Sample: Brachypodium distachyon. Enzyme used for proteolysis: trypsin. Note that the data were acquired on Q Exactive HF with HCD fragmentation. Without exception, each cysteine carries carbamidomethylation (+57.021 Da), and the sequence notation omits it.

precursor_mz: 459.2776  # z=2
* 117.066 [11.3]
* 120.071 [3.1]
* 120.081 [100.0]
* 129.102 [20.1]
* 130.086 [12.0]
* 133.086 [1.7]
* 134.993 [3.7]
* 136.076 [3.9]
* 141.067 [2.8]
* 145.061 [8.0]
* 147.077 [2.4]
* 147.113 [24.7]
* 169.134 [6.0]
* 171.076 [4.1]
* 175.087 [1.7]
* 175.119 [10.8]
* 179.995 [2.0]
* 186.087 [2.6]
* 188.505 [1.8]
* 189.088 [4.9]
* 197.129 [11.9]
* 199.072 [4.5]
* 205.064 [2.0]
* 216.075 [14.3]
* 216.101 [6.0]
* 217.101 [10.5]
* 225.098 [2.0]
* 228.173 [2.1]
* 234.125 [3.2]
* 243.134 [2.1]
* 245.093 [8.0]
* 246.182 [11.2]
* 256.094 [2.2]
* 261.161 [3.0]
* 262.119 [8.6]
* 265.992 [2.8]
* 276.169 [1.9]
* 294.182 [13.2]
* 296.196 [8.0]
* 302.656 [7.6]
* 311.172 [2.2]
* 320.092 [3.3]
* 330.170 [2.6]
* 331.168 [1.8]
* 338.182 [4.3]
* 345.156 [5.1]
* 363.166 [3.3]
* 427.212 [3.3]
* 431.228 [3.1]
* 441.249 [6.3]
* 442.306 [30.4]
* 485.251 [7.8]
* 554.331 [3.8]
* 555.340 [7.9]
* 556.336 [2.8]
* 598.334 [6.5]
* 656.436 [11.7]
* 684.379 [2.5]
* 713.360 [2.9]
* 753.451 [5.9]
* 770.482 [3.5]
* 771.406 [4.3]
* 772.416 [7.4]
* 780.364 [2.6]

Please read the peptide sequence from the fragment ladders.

The neutral mass calculated from the precursor m/z 459.2776 and charge 2+ is 916.541 Da.

With water plus a proton (19.018) as the starting point, the y ladder from the C-terminus reads:
y1 147.113: +128.095 = K
y2 246.182: +99.069 = V
y4 442.306: +196.124 = a gap that fits P + V (order open)
y6 656.436: +214.130 = a gap that fits L/I + T (order open)
y7 770.482: +114.046 = N
The whole peptide (MH+) lies 147.07 above the last y ion, matching F

Series: b; read from: N-terminus; start: a proton (1.007):
b2 262.119: +261.112 = a gap that fits F + N (order open)
b3 363.166: +101.047 = T

The complement of y 442.306 lies 113.08 from b 363.166: L/I

Partial sequence: FNTL(196.124 Da)VK. Leu and Ile weigh the same, so both are written L.

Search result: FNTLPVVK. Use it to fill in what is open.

PV accounts for the 196.124 gap (calc. 196.121).
Peptide mass: 916.538 Da (calculated).

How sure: 98%
Peaks accounted for: 147.113 y1 | 246.182 y2 | 442.306 y4 | 656.436 y6 | 770.482 y7 | 262.119 b2 | 363.166 b3 | 129.102 y1-18 | 130.086 y1-17 | 228.173 y2-18 | 753.451 y7-17 | 245.093 b2-17 | 345.156 b3-18 | 234.125 a2 | 169.134 PV-28 internal | 197.129 PV internal | 216.101 NT internal | 296.196 PVV internal | 120.081 imm. F